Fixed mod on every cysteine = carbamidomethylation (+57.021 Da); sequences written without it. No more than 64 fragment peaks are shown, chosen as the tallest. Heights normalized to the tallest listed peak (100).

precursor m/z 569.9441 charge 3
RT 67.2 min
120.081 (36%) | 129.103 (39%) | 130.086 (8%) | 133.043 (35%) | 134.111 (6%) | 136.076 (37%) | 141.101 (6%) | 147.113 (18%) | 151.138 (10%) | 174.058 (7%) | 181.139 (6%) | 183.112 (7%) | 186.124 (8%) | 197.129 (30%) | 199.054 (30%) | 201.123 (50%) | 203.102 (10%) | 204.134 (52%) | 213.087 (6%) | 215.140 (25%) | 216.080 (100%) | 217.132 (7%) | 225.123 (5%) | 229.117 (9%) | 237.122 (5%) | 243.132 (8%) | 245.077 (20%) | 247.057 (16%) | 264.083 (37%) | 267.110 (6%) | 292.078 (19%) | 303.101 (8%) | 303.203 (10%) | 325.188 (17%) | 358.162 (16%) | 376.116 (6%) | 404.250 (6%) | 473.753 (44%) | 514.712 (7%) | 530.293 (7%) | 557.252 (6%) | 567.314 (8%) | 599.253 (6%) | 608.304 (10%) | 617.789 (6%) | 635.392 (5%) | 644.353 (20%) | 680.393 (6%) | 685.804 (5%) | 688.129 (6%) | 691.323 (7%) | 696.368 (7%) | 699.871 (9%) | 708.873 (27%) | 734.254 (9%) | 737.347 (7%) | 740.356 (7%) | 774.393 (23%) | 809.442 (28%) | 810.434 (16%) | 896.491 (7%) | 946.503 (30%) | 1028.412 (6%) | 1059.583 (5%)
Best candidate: CMEDLIHEIYTVGK, 99%
PTMs: only the fixed ones
Elemental formula: C74H118N18O24S2
Precursor mass error: +5.7 ppm
Intensity explained: 62%
Bonds covered: 12 of 13
Observed mass: 1706.810 Da
Stretches of unproven order: D4-L5
What each peak is: 204.134 is y2 | 201.123 is internal TV | 473.753 is y8(2+) | 129.103 is y1-H2O | 136.076 is imm Y | 264.083 is a2 | 133.043 is a1 | 946.503 is y8 | 809.442 is y7 | 708.873 is y12(2+) | 215.140 is internal EI-CO | 774.393 is y13(2+) | 644.353 is y11(2+) | 245.077 is internal ED | 292.078 is b2 | 147.113 is y1 | 358.162 is internal EDL | 303.203 is y3 | 229.117 is internal DL | 699.871 is y12-H2O(2+) | 130.086 is y1-NH3 | 243.132 is internal EI | 567.314 is y5 | 186.124 is y2-H2O | 530.293 is y9(2+) | 514.712 is b8(2+) | 183.112 is internal TV-H2O | 267.110 is internal HE | 404.250 is y4 | 1028.412 is b8 | 680.393 is y6 | 376.116 is internal MED | 1059.583 is y9 | 225.123 is internal EI-H2O

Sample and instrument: The sample was taken from Homo sapiens. Sample details: strain: HCA2-hTert; material: primary fibroblasts; genotype: wild type; treatment: heavy SILAC labeling (13C6 Arg, 13C6 Lys); time: 4 days of labeling; medium: SILAC MEM with 15% dialyzed FBS; setting: confluent quiescent culture; fraction: 4. Fragmentation mode: HCD.